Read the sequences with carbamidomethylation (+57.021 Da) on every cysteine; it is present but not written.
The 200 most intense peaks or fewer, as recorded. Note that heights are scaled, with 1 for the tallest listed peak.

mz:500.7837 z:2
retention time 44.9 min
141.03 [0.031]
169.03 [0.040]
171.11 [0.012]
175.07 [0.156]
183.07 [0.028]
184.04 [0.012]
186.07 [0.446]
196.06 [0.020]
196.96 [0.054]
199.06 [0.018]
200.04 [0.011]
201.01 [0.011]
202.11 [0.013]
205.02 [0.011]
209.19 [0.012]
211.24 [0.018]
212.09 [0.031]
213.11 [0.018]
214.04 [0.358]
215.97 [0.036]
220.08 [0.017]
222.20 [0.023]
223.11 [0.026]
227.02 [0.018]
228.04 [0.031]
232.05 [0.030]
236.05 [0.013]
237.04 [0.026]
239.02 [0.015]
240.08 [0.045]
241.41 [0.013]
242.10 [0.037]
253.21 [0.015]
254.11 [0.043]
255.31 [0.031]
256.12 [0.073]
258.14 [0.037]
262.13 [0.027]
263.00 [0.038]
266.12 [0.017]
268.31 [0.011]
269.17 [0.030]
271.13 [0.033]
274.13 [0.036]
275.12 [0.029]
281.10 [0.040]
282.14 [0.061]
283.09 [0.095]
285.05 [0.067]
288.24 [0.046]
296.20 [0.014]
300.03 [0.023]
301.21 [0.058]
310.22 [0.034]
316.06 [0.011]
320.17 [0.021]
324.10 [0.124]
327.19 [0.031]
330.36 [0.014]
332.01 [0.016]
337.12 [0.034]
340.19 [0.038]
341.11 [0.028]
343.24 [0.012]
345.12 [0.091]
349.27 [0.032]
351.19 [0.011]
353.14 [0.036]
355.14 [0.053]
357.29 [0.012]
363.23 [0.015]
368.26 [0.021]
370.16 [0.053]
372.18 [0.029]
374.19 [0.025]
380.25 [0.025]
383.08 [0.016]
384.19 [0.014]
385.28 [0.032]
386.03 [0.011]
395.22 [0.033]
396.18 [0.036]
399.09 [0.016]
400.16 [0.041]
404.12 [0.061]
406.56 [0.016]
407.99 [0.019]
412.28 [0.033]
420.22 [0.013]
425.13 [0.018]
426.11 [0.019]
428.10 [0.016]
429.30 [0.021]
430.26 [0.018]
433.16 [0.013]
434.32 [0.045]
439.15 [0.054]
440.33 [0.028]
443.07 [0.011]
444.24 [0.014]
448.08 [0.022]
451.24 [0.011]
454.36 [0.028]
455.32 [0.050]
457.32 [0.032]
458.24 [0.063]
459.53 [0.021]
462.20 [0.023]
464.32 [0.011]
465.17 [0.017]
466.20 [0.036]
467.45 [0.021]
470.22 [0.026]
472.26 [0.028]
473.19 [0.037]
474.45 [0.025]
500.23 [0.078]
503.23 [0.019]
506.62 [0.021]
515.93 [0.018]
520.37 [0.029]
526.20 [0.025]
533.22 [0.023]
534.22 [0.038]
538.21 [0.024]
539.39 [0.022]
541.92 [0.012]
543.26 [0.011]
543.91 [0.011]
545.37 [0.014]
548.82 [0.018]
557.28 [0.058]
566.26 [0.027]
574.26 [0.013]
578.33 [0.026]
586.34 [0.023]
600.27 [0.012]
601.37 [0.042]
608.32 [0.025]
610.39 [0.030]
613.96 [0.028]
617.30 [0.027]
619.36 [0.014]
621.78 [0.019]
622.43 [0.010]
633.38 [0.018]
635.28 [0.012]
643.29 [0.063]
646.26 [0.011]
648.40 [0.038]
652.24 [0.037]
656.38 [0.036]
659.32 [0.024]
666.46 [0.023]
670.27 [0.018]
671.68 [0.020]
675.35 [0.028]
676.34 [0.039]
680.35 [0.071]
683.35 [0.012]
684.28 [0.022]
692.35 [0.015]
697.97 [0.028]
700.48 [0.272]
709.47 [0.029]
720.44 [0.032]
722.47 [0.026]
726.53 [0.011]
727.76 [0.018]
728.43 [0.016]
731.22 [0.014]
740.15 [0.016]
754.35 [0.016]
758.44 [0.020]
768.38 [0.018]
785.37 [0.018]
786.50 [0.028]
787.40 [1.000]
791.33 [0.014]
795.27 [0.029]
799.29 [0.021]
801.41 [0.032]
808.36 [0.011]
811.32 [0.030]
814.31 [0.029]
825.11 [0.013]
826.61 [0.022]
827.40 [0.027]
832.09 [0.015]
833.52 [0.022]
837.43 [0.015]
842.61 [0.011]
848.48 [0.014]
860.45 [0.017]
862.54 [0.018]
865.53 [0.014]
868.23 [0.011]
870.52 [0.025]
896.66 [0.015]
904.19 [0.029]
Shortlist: {"NVSGGQLAVR": 0.99}
Mods: none
Molecular formula: C41H73N15O14
Error: +6.7 ppm
Backbone bonds with an ion: 8 of 9
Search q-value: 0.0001
Order taken from the database: N1-V2
Peak assignments:
175.07: y1
186.07: a2
196.06: b2-H2O
214.04: b2
274.13: y2
283.09: b3-H2O
345.12: y3
458.24: y4
526.20: b6-NH3
586.34: y5
643.29: y6
656.38: b7
700.48: y7
787.40: y8

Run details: Organism: Leishmania donovani. For digestion, trypsin was used. Recorded on LTQ Orbitrap Velos. Fragment masses are of low resolution, good to about 0.5 m/z.